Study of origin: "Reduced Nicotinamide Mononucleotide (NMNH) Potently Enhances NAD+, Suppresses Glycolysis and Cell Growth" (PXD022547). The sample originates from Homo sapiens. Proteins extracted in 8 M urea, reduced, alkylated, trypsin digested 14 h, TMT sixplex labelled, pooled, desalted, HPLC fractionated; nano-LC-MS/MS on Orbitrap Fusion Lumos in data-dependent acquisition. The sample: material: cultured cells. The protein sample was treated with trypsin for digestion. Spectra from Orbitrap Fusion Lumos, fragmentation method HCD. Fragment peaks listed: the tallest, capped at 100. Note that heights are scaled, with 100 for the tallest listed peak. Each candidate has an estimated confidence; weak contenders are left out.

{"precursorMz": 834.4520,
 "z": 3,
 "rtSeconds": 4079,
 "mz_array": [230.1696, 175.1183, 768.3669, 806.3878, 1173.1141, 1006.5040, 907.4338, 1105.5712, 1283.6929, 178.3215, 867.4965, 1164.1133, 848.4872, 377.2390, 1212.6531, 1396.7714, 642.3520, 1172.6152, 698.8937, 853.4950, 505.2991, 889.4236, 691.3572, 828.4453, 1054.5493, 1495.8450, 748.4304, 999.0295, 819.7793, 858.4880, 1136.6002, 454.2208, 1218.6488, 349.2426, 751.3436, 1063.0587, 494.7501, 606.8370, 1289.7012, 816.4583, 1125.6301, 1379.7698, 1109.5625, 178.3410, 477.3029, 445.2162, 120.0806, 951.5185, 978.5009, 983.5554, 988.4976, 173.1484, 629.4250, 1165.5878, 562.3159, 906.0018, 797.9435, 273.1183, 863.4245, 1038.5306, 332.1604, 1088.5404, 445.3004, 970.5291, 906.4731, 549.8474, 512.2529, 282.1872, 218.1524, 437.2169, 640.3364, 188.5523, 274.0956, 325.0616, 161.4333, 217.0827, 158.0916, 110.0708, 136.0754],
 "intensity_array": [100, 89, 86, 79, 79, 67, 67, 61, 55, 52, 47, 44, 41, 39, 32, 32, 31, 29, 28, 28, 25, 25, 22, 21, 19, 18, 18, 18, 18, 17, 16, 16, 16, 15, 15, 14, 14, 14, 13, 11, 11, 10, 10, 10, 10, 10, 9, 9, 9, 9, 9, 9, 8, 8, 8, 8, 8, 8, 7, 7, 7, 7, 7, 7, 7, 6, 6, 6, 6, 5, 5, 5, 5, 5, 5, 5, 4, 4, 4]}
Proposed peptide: (+229.16)-FQGEDTVVIASK(+229.16)PYAFDR
Chance of being right: 99%
Mods: a TMT 6/10/11-plex tag on the N-terminus and a TMT 6/10/11-plex tag on K12
Formula: C109[13C]8H179N25[15N]2O33
Precursor error: -1.0 ppm
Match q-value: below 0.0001
Protein: Kinesin-1 heavy chain (KIF5B, P33176)
Residues: 33-50
Explained peaks:
175.1183	y1
437.2169	y3
768.3669	y6
1125.6301	y7
1212.6531	y8
606.8370	y8++
1283.6929	y9
642.3520	y9++
1396.7714	y10
698.8937	y10++
1495.8450	y11
748.4304	y11++
848.4872	y13++
906.0018	y14++
970.5291	y15++
999.0295	y16++
1063.0587	y17++
377.2390	b1
505.2991	b2
562.3159	b3
691.3572	b4
806.3878	b5
907.4338	b6
1006.5040	b7
1105.5712	b8
1218.6488	b9
1289.7012	b10
867.4965	b12++
1164.1133	b17++
158.0916	y1-NH3
273.1183	y2-NH3
751.3436	y6-NH3
1379.7698	y10-NH3
1054.5493	y17-NH3++
889.4236	b6-H2O
988.4976	b7-H2O
1088.5404	b8-NH3
858.4880	b12-H2O++
349.2426	a1
477.3029	a2
828.4453	prec-H2O+++
217.0827	DT internal
332.1604	PYA internal
445.3004	SK(+229.16) internal
120.0806	immonium F
136.0754	immonium Y
230.1696	cleaved tag